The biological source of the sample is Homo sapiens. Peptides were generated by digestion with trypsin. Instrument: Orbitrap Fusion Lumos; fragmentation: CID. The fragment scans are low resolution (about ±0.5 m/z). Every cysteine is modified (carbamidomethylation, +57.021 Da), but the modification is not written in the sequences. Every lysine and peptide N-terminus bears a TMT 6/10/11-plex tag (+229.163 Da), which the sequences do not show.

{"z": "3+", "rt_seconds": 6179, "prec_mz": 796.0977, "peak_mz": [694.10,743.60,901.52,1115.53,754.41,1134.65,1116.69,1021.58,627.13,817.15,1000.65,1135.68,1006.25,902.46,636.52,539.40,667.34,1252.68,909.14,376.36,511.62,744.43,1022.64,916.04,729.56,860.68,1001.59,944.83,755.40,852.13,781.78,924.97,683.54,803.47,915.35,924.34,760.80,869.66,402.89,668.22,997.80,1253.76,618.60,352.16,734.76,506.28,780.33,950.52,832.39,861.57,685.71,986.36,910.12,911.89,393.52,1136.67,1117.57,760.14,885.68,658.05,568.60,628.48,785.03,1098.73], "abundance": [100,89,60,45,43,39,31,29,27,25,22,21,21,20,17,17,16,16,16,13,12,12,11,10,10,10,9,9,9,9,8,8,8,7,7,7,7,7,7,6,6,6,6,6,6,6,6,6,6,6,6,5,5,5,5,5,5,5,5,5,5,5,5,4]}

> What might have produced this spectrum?
YLQSTQAIHDVFSQYK, 0.99

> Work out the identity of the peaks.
[(376.36, "y_1"), (539.40, "y_2"), (667.34, "y_3"), (754.41, "y_4"), (901.52, "y_5"), (1000.65, "y_6"), (1115.53, "y_7"), (1252.68, "y_8"), (627.13, "y_8^2"), (683.54, "y_9^2"), (506.28, "b_2"), (950.52, "b_6"), (1021.58, "b_7"), (1134.65, "b_8"), (636.52, "b_9^2"), (694.10, "b_10^2"), (743.60, "b_11^2"), (817.15, "b_12^2"), (860.68, "b_13^2"), (1006.25, "b_15^2"), (668.22, "y_3 13C"), (755.40, "y_4 13C"), (902.46, "y_5 13C"), (1001.59, "y_6 13C"), (1022.64, "b_7 13C"), (1116.69, "y_7 13C"), (1135.68, "b_8 13C")]

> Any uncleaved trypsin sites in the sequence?
It has none.

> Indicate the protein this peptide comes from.
Actin-histidine N-methyltransferase (SETD3, Q86TU7), residues 196 to 211.

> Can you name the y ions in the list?
y1, y2, y3, y4, y5, y6, y7, y8 and y9.